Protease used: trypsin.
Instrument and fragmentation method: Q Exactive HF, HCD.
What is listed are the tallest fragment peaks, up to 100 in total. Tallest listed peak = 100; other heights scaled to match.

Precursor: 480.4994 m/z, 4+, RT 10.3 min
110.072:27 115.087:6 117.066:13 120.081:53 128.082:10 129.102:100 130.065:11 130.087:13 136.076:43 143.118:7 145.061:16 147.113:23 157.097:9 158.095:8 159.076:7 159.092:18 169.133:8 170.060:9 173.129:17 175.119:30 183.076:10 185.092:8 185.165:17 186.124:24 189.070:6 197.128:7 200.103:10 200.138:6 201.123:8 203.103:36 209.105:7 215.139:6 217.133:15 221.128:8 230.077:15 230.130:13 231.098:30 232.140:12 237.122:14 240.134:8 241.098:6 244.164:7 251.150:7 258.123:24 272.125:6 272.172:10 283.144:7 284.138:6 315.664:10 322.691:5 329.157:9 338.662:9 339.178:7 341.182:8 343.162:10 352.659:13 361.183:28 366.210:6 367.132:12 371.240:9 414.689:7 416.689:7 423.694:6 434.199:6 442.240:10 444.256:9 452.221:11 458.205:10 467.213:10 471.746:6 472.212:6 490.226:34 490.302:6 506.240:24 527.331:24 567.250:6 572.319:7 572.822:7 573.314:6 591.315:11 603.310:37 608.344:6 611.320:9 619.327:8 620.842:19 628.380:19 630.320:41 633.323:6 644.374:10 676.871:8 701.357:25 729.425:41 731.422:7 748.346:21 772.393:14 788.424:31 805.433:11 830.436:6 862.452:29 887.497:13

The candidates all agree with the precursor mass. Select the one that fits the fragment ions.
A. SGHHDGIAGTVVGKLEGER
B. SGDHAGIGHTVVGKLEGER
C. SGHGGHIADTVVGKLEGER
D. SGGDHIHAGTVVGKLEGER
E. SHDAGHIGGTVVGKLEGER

D; SGGDHIHAGTVVGKLEGER. How many b and y ions does each candidate match? 15 for A, 13 for B, 12 for C, 18 for D and 12 for E.

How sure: 99%
Explained peaks: 110.07 -> immonium H; 117.07 -> a2; 145.06 -> b2; 158.10 -> y1-NH3; 175.12 -> y1; 230.08 -> int. GGD; 352.66 -> b7++; 361.18 -> y3; 366.21 -> y6++; 416.69 -> b9++; 444.26 -> y8++; 458.21 -> b10-H2O++; 467.21 -> b10++; 472.21 -> y4-H2O; 490.23 -> y4; 567.25 -> b6; 572.82 -> y11++; 573.31 -> y16+++; 603.31 -> y5; 608.34 -> y12++; 611.32 -> y18+++; 676.87 -> y13++; 788.42 -> y7; 887.50 -> y8